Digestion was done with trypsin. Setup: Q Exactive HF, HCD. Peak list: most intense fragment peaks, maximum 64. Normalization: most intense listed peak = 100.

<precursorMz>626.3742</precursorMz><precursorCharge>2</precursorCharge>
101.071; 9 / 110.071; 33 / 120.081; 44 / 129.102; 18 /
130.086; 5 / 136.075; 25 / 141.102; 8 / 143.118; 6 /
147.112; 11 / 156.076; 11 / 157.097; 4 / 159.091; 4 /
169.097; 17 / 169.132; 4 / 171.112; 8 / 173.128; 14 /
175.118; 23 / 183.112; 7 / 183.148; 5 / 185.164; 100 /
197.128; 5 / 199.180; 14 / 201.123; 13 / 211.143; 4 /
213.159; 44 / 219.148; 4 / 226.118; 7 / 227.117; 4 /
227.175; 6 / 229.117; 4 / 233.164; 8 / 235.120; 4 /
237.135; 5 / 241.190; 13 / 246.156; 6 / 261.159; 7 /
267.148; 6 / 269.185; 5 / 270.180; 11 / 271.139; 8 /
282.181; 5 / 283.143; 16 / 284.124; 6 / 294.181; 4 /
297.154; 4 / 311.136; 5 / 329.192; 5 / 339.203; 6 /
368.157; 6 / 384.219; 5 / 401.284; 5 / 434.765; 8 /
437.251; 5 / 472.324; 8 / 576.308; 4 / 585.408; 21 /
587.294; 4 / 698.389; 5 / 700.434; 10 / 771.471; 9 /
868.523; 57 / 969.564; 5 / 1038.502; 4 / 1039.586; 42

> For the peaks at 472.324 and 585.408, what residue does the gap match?
The match is leucine or isoleucine (L/I): gap 113.084, residue mass 113.084.

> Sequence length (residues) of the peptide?
Number of residues: 12.

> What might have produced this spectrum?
{"IVGNPADLALIR": 0.99}

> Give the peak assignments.
175.118  y1+
401.284  y3+
472.324  y4+
585.408  y5+
700.434  y6+
771.471  y7+
868.523  y8+
434.765  y8++
1039.586  y10+
213.159  b2+
270.180  b3+
384.219  b4+
185.164  a2+
129.102  VG-CO internal
141.102  PA-CO internal
157.097  VG internal
169.097  PA internal
199.180  LI-CO internal
201.123  DL-CO internal
227.175  LI internal
229.117  DL internal
271.139  VGN internal
284.124  PAD internal